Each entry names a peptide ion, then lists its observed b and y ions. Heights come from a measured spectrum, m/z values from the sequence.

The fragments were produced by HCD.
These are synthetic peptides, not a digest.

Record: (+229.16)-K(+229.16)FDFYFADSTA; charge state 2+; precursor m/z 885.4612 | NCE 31
191.10 13 y(2);
278.13 3 y(3);
393.16 1 y(4);
464.20 1 y(5);
580.33 43 b(5)^2+;
587.43 7 b(1);
611.27 2 y(6);
653.87 44 b(6)^2+;
689.38 30 b(7)^2+;
734.50 2 b(2);
746.90 100 b(8)^2+;
790.41 25 b(9)^2+;
840.94 7 b(10)^2+;
849.52 13 b(3);
996.59 5 b(4);
1159.66 6 b(5);
1306.72 3 b(6);
1377.76 2 b(7);
1492.79 2 b(8)

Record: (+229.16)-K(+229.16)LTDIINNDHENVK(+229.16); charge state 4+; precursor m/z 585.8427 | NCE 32
294.22 4 b(1)^2+;
350.76 5 b(2)^2+;
376.28 35 y(1);
401.28 5 b(3)^2+;
428.25 27 y(5)^2+;
458.80 37 b(4)^2+;
475.34 20 y(2);
485.76 4 y(6)^2+;
515.34 19 b(5)^2+;
541.65 30 b(10)^3+;
542.78 3 y(7)^2+;
571.88 21 b(6)^2+;
584.66 50 b(11)^3+;
589.39 58 y(3);
599.80 4 y(8)^2+;
622.68 29 b(12)^3+;
628.90 17 b(7)^2+;
655.70 8 b(13)^3+;
656.35 8 y(9)^2+;
685.92 12 b(8)^2+;
712.89 8 y(10)^2+;
718.43 44 y(4);
743.44 100 b(9)^2+;
770.40 3 y(11)^2+;
811.97 4 b(10)^2+;
820.93 2 y(12)^2+;
855.49 5 y(5);
877.47 2 y(13)^2+;
916.59 1 b(4);
970.52 1 y(6);
1029.67 1 b(5);
1142.75 1 b(6)

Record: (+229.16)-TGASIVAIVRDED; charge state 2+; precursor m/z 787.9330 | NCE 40
331.22 32 b(1);
388.24 30 b(2);
459.28 30 b(3);
534.22 16 y(4);
546.31 67 b(4);
599.38 11 b(10)^2+;
633.28 11 y(5);
656.89 26 b(11)^2+;
659.39 100 b(5);
721.41 9 b(12)^2+;
746.37 6 y(6);
758.46 62 b(6);
817.41 19 y(7);
829.50 100 b(7);
916.47 27 y(8);
942.58 25 b(8);
1029.56 14 y(9);
1041.65 8 b(9);
1116.59 18 y(10);
1187.63 7 y(11);
1244.65 27 y(12)

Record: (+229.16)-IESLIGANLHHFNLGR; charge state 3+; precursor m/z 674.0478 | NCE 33
175.12 10 y(1);
232.14 6 y(2);
343.25 8 b(1);
345.22 5 y(3);
372.20 30 y(6)^2+;
440.73 34 y(7)^2+;
459.27 14 y(4);
472.30 9 b(2);
497.27 7 y(8)^2+;
554.29 6 y(9)^2+;
559.33 16 b(3);
589.81 4 y(10)^2+;
606.34 62 y(5);
618.32 12 y(11)^2+;
639.37 30 b(10)^2+;
672.41 46 b(4);
674.87 14 y(12)^2+;
707.90 14 b(11)^2+;
743.39 100 y(6);
774.92 4 y(14)^2+;
781.44 4 b(12)^2+;
785.50 28 b(5);
838.46 9 b(13)^2+;
839.44 8 y(15)^2+;
842.52 23 b(6);
880.45 44 y(7);
895.00 4 b(14)^2+;
913.56 19 b(7);
923.51 7 b(15)^2+;
993.54 7 y(8);
1027.60 37 b(8);
1107.58 7 y(9);
1140.68 30 b(9);
1178.62 2 y(10);
1235.64 10 y(11);
1277.74 5 b(10)

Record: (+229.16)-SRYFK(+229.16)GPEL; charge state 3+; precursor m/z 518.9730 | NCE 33
132.10 71 y(1);
237.16 100 b(2)^2+;
317.20 14 b(1);
318.69 21 b(3)^2+;
358.20 79 y(3);
392.22 36 b(4)^2+;
415.22 57 y(4);
473.30 7 b(2);
570.85 14 b(5)^2+;
599.36 14 b(6)^2+;
619.86 21 y(8)^2+;
712.41 29 b(8)^2+;
772.48 43 y(5);
783.44 14 b(4);
1082.61 14 y(7)

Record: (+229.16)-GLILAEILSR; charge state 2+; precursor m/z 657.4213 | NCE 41
175.12 50 y(1);
262.15 12 y(2);
287.19 31 b(1);
375.24 9 y(3);
400.28 49 b(2);
488.32 35 y(4);
513.36 54 b(3);
617.36 6 y(5);
626.44 52 b(4);
688.40 13 y(6);
697.48 49 b(5);
801.48 23 y(7);
826.52 100 b(6);
914.57 17 y(8);
939.61 22 b(7);
1027.65 8 y(9);
1052.69 5 b(8)

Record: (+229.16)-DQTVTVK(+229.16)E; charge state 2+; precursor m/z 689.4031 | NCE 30
345.20 95 b(1);
473.26 31 b(2);
505.32 46 y(2);
574.30 30 b(3);
604.39 24 y(3);
615.88 100 b(7)^2+;
673.37 47 b(4);
705.43 58 y(4);
774.42 30 b(5);
804.50 26 y(5);
873.49 33 b(6);
905.55 28 y(6);
1033.61 36 y(7)

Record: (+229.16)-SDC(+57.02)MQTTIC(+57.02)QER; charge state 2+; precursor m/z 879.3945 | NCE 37
175.12 91 y(1);
304.16 12 y(2);
317.20 29 b(1);
432.23 100 b(2);
592.26 61 b(3);
705.33 11 y(5);
723.30 36 b(4);
806.38 19 y(6);
851.36 39 b(5);
907.43 26 y(7);
952.41 26 b(6);
1053.45 38 b(7);
1166.53 40 y(9);
1326.56 78 y(10);
1441.59 21 y(11)

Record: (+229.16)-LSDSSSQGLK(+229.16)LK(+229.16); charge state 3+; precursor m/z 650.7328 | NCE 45
343.25 53 b(1);
376.28 79 y(1);
423.81 6 y(3)^2+;
430.29 24 b(2);
480.35 4 y(4)^2+;
489.36 56 y(2);
508.87 9 y(5)^2+;
545.31 100 b(3);
572.89 4 y(6)^2+;
616.41 4 y(7)^2+;
632.35 27 b(4);
659.93 3 y(8)^2+;
703.44 10 y(9)^2+;
719.38 25 b(5);
731.42 10 b(10)^2+;
760.96 2 y(10)^2+;
787.96 2 b(11)^2+;
806.41 18 b(6);
846.62 13 y(3);
934.47 21 b(7);
959.70 4 y(4);
991.49 36 b(8);
1016.72 12 y(5);
1104.57 19 b(9);
1144.78 2 y(6);
1231.81 4 y(7);
1318.85 2 y(8);
1405.88 1 y(9);
1607.94 2 y(11)

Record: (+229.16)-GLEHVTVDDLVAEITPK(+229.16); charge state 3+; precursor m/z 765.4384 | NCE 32
237.17 3 y(2)^2+;
287.19 2 b(1);
333.69 37 b(4)^2+;
376.28 40 y(1);
383.23 18 b(5)^2+;
400.28 3 b(2);
433.75 27 b(6)^2+;
473.33 80 y(2);
483.28 5 b(7)^2+;
529.32 16 b(3);
540.80 17 b(8)^2+;
574.38 16 y(3);
598.31 100 b(9)^2+;
654.85 18 b(10)^2+;
666.38 19 b(4);
687.46 8 y(4);
704.39 4 b(11)^2+;
739.91 2 b(12)^2+

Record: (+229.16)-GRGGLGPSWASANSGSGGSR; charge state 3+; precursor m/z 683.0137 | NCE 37
175.12 25 y(1);
364.22 12 b(6)^2+;
376.19 12 y(4);
412.75 12 b(7)^2+;
456.27 56 b(8)^2+;
463.23 12 y(5);
520.25 31 y(6);
549.31 75 b(9)^2+;
584.82 88 b(10)^2+;
607.28 50 y(7);
628.34 75 b(11)^2+;
663.86 31 b(12)^2+;
670.42 6 b(5);
720.88 38 b(13)^2+;
721.32 56 y(8);
727.44 12 b(6);
764.40 6 b(14)^2+;
792.36 44 y(9);
792.91 12 b(15)^2+;
864.93 6 b(17)^2+;
879.39 100 y(10);
911.53 19 b(8);
936.96 12 b(19)^2+;
950.43 62 y(11);
1136.51 12 y(12);
1223.54 6 y(13)

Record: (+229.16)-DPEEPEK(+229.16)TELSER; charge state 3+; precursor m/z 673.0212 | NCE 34
175.12 20 y(1);
304.16 1 y(2);
345.20 52 b(1);
391.19 2 y(3);
442.25 1 b(2);
504.28 9 y(4);
546.32 13 y(7)^2+;
571.29 9 b(3);
633.32 2 y(5);
642.35 7 b(7)^2+;
659.36 52 y(9)^2+;
692.87 4 b(8)^2+;
700.34 24 b(4);
723.89 12 y(10)^2+;
734.37 3 y(6);
757.39 19 b(9)^2+;
788.41 2 y(11)^2+;
813.93 10 b(10)^2+;
836.93 100 y(12)^2+;
857.45 7 b(11)^2+;
921.97 20 b(12)^2+;
926.43 3 b(6);
1317.72 2 y(9)

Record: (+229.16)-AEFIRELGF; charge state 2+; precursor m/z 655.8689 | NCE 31
166.09 39 y(1);
223.11 52 y(2);
301.21 36 b(1);
336.19 11 y(3);
423.76 75 b(5)^2+;
430.25 64 b(2);
488.28 56 b(6)^2+;
544.82 42 b(7)^2+;
573.33 61 b(8)^2+;
577.32 100 b(3);
621.34 16 y(5);
690.40 80 b(4);
734.42 17 y(6);
881.49 67 y(7);
975.55 6 b(6);
1010.53 61 y(8)

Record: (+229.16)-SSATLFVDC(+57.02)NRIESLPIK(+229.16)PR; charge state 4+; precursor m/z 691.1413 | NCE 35
175.12 29 y(1);
272.17 22 y(2);
317.20 7 b(1);
404.23 25 b(2);
420.29 24 y(5)^2+;
475.27 17 b(3);
520.34 22 y(7)^2+;
571.33 100 y(12)^3+;
576.32 39 b(4);
629.43 8 y(3);
641.41 13 y(9)^2+;
689.40 52 b(5);
830.80 16 b(18)^3+;
836.47 29 b(6);
839.57 25 y(5);
856.50 15 y(12)^2+;
861.94 20 b(13)^2+;
863.15 12 b(19)^3+;
914.01 18 y(13)^2+;
935.54 11 b(7);
962.00 14 b(15)^2+;
963.54 22 y(14)^2+;
1037.08 27 y(15)^2+;
1050.57 37 b(8);
1144.14 10 y(17)^2+